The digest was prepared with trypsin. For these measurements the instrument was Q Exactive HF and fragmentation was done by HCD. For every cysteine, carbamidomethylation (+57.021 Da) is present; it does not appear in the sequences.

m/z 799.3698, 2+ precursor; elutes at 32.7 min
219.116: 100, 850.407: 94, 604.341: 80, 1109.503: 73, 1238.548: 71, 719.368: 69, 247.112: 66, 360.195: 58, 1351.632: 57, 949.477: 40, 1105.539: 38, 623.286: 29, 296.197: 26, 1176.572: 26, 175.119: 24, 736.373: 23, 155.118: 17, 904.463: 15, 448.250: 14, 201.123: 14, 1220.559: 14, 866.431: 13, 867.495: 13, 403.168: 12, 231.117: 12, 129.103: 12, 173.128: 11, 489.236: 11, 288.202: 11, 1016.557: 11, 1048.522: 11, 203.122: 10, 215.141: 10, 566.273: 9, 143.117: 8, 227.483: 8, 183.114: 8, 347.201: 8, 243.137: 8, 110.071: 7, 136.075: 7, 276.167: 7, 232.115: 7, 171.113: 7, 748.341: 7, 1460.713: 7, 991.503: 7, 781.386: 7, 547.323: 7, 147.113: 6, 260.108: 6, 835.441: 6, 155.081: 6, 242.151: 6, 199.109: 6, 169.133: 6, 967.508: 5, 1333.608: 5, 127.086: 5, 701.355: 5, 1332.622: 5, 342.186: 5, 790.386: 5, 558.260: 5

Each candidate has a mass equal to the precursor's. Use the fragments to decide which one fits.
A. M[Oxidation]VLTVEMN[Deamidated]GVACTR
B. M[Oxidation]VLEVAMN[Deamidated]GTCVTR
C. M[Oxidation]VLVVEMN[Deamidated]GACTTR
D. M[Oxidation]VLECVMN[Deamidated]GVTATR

Best fit: D

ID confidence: 99%
Matched peaks: 173.128 (int VT-28); 175.119 (y1); 183.114 (b2-64); 201.123 (int VT); 203.122 (int VM-28); 219.116 (a2); 231.117 (int VM); 247.112 (b2); 260.108 (int CV); 276.167 (y2); 296.197 (b3-64); 342.186 (b3-18); 347.201 (y3); 360.195 (b3); 448.250 (y4); 489.236 (b4); 547.323 (y5); 604.341 (y6); 701.355 (y7-18); 719.368 (y7); 748.341 (b6); 850.407 (y8); 949.477 (y9); 1109.503 (y10); 1238.548 (y11); 1351.632 (y12)